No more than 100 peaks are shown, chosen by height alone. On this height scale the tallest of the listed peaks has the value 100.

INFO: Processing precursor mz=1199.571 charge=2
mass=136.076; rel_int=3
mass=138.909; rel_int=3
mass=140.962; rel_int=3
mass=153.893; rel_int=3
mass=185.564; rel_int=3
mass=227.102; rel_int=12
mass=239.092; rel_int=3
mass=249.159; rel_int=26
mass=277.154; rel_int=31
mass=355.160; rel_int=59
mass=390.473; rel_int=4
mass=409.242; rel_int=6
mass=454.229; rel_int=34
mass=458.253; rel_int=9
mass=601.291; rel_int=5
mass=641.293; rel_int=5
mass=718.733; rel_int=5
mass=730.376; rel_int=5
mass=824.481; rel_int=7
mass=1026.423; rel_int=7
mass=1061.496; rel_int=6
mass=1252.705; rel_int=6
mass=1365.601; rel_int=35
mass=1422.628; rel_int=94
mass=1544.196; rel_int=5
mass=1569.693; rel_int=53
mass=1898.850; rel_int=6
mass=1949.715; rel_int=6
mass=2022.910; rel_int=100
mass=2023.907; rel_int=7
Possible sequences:
#1 LYVPEQVFGPELSEEEEFEK, probability 0.90
Formula: C110H160N22O38
Monoisotopic mass: 2397.1264 Da
Matched intensity: 86%
Cleavages seen: 7 of 19
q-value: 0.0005
Neutral mass: 2397.127 Da
Peak labels: [(1026.423, "y8+"), (1365.601, "y11+"), (1422.628, "y12+"), (1569.693, "y13+"), (2022.910, "y17+"), (1061.496, "y18++"), (277.154, "b2+"), (730.376, "b6+"), (249.159, "a2+"), (227.102, "internal-PE"), (355.160, "internal-PEQ"), (454.229, "internal-VPEQ"), (136.076, "Y immonium"), (2023.907, "y17+ M+1")]

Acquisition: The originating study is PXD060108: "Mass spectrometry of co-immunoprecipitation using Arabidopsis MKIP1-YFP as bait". The sample analysed here came from Arabidopsis thaliana. Sample details: strain: Col-0; extract: anti-YFP co-immunoprecipitate. The enzyme used for digestion was trypsin. The mass spectrometer used for acquisition was Q Exactive. Multiply charged fragments may be listed at their singly charged m/z, since the data were charge-deconvoluted.